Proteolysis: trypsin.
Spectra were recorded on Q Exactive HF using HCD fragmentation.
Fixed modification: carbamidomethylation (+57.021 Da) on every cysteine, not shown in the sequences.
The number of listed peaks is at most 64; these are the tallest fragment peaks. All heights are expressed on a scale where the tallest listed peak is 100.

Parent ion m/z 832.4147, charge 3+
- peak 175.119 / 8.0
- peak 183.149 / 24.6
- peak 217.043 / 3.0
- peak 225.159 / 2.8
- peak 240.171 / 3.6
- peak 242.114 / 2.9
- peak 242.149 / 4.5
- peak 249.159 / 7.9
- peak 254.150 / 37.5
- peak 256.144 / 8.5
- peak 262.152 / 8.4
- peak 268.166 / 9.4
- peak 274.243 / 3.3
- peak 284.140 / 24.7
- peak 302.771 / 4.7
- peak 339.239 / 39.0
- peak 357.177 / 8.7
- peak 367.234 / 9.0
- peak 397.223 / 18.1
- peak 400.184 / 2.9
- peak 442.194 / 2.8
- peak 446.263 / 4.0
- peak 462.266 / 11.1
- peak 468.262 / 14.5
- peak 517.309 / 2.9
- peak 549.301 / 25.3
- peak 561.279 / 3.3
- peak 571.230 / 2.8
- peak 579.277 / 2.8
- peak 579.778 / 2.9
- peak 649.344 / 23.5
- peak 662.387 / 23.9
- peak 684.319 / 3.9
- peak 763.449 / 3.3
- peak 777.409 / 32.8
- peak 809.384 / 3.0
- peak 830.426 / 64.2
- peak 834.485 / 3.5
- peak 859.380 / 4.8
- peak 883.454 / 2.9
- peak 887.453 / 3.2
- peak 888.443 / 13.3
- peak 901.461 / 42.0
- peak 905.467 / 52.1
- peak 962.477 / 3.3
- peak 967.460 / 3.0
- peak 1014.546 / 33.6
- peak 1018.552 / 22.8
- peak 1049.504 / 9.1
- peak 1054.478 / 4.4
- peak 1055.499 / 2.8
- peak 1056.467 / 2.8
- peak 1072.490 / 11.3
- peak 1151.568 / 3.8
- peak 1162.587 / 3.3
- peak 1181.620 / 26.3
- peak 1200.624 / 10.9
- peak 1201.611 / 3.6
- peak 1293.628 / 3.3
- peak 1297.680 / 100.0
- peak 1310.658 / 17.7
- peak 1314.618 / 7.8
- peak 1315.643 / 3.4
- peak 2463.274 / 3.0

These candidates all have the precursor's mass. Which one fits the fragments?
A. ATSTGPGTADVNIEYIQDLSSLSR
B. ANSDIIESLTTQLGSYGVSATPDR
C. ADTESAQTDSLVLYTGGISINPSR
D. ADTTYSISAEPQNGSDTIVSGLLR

Answer: A, ATSTGPGTADVNIEYIQDLSSLSR. b and y ions matched to peaks: 14 for A, 1 for B, 2 for C and 1 for D.

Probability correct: 99%
Explained peaks: 905.467 y8+; 777.409 y7+; 1181.620 y10+; 549.301 y5+; 662.387 y6+; 1018.552 y9+; 1310.658 y11+; 888.443 y8-NH3+; 1072.490 b12+; 462.266 y4+; 357.177 internal NIE; 262.152 y2+; 175.119 y1+; 1314.618 b14+; 859.380 b10+; 1054.478 b12-H2O+; 1293.628 y11-NH3+; 962.477 y17++; 887.453 y8-H2O+; 400.184 b5-H2O+; 242.114 b3-H2O+; 442.194 internal PGTAD
Likely co-fragmented peptide: VGPLPWLAPATDDAIK [z=2] - 254.150 b3+; 367.234 b4+; 446.263 y4+; 763.449 b7+; 830.426 y8+; 834.485 b8+; 901.461 y9+; 1014.546 y10+; 1200.624 y11+; 1297.680 y12+